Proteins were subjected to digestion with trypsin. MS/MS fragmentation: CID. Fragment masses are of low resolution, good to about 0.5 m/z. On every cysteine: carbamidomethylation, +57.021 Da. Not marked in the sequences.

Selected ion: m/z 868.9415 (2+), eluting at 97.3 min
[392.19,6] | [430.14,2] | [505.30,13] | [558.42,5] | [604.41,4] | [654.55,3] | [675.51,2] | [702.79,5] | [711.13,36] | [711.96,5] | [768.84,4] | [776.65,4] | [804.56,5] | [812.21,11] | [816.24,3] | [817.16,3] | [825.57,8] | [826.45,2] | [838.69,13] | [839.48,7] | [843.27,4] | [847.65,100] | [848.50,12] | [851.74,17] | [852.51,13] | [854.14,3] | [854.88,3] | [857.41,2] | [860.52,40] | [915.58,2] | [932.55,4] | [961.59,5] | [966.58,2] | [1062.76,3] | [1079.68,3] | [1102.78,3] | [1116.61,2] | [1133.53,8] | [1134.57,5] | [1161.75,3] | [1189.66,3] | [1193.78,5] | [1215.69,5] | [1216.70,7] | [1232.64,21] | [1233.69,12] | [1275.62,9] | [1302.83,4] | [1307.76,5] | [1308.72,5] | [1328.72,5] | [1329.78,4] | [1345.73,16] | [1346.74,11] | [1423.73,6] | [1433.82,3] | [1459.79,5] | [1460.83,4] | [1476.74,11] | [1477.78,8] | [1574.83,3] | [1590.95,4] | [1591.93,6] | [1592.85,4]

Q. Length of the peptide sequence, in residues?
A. Peptide length = 15 residues.

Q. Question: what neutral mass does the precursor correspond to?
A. 1735.868 Da, found by subtracting 1.00728 from the m/z and multiplying the difference by 2.

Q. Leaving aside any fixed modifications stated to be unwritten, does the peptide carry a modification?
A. Yes. Mods: carbamylation on the N-terminus.

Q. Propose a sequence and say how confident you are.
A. (+43.01)-ASDINNFRTAVLMNK (85%)

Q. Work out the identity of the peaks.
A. 392.19: y3 +MNK, 505.30: y4 +L, 604.41: y5 +V, 675.51: y6 +A, 932.55: y8 +RT, 1079.68: y9 +F, 1193.78: y10 +N, 1307.76: y11 +N, 654.55: y11++, 711.13: y12++ +I, 812.21: y14++ +SD, 430.14: b4, 961.59: b8, 1133.53: b10 +TA, 1232.64: b11 +V, 1345.73: b12 +L, 1476.74: b13 +M, 915.58: y8-NH3, 1116.61: b10-NH3, 1215.69: b11-NH3, 1328.72: b12-NH3, 1459.79: b13-NH3, 1134.57: b10 iso1, 1233.69: b11 iso1, 1308.72: y11 iso1, 1329.78: b12-NH3 iso1, 1346.74: b12 iso1, 1460.83: b13-NH3 iso1, 1477.78: b13 iso1

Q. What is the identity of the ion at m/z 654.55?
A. The signal at m/z 654.55 is annotated y11++: the last 11 residues (NNFRTAVLMNK), charge 2+.

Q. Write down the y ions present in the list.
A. y3, y4, y5, y6, y8, y9, y10, y11, y12 and y14.

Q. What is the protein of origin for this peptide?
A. Uncharacterized protein YtoQ (ytoQ, O34305), residues 63 to 77.

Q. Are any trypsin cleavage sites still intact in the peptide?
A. Yes; the enzyme missed 1, after R8.